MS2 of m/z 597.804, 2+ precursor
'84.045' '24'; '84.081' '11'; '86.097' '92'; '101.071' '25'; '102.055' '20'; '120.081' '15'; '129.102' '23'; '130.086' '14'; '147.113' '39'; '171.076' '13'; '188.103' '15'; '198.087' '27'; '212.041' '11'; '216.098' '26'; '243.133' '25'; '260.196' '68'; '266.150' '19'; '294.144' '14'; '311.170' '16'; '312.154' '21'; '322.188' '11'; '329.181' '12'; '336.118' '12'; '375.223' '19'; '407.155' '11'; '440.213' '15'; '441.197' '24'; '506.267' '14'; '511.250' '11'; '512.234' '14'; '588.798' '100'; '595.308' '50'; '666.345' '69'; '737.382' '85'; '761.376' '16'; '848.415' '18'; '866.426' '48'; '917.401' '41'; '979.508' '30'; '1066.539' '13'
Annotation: 147.113 -> y1, 260.196 -> y2, 375.223 -> y3, 595.308 -> y5, 666.345 -> y6, 737.382 -> y7, 866.426 -> y8, 979.508 -> y9, 1066.539 -> y10, 216.098 -> b2, 329.181 -> b3, 129.102 -> y1-H2O, 130.086 -> y1-NH3, 848.415 -> y8-H2O, 198.087 -> b2-H2O, 311.170 -> b3-H2O, 312.154 -> b3-NH3, 440.213 -> b4-H2O, 441.197 -> b4-NH3, 511.250 -> b5-H2O, 512.234 -> b5-NH3, 917.401 -> b9-H2O, 101.071 -> a1, 188.103 -> a2, 588.798 -> prec-H2O^2, 243.133 -> internal-LE, 336.118 -> internal-GYD, 407.155 -> internal-AGYD, 84.045 -> immonium E-H2O, 84.081 -> immonium K-NH3, 86.097 -> immonium L/I, 102.055 -> immonium E
Putative IDs:
1) QSLEAAGYDLK	0.99
Modifications: none
Calculated monoisotopic mass: 1193.5928 Da
Intensity explained: 90%
Backbone bonds with an ion: 9 of 10
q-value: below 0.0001
Taxon: Pseudomonas aeruginosa
Measured neutral mass: 1193.593 Da

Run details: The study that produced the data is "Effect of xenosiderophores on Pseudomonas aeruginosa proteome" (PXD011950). Species of origin: Pseudomonas aeruginosa PAO1. Protein digestion was performed with trypsin. Data were collected on Q Exactive.